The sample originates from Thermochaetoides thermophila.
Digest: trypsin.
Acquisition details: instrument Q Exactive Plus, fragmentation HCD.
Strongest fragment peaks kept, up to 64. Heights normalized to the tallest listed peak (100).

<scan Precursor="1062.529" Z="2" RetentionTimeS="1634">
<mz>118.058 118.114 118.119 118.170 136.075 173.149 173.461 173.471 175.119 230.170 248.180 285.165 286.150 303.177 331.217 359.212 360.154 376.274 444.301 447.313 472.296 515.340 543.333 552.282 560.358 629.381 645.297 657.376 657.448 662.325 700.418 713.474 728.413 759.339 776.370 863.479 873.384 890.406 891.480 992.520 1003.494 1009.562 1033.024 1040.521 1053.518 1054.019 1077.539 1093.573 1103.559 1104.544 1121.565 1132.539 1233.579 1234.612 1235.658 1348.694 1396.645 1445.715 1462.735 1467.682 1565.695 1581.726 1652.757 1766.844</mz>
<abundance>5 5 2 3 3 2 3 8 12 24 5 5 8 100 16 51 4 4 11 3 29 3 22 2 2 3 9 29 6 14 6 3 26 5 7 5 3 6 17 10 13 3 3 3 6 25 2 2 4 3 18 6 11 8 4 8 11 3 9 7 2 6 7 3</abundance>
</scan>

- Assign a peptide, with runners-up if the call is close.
  1. (+229.16)-EIANAYTELNNPFDQR - 99%

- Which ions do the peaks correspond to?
  * 175.119 = y1
* 303.177 = y2
* 662.325 = y5
* 776.370 = y6
* 890.406 = y7
* 1003.494 = y8
* 1132.539 = y9
* 1233.579 = y10
* 1396.645 = y11
* 1467.682 = y12
* 1581.726 = y13
* 1652.757 = y14
* 359.212 = b1
* 472.296 = b2
* 543.333 = b3
* 657.376 = b4
* 728.413 = b5
* 891.480 = b6
* 992.520 = b7
* 1121.565 = b8
* 1348.694 = b10
* 1462.735 = b11
* 285.165 = y2-H2O
* 286.150 = y2-NH3
* 645.297 = y5-NH3
* 759.339 = y6-NH3
* 873.384 = y7-NH3
* 1103.559 = b8-H2O
* 1104.544 = b8-NH3
* 1445.715 = b11-NH3
* 331.217 = a1
* 444.301 = a2
* 515.340 = a3
* 629.381 = a4
* 700.418 = a5
* 863.479 = a6
* 1093.573 = a8
* 1053.518 = prec-H2O²⁺
* 1054.019 = prec-NH3²⁺
* 360.154 = PFD internal
* 136.075 = Y immonium
* 230.170 = tag ion

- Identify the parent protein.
  Probable lysine--tRNA ligase, cytoplasmic (CTHT_0044380, G0S934, Chaetomium thermophilum), residues 511 to 526.

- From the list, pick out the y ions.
  y1, y2, y5, y6, y7, y8, y9, y10, y11, y12, y13 and y14.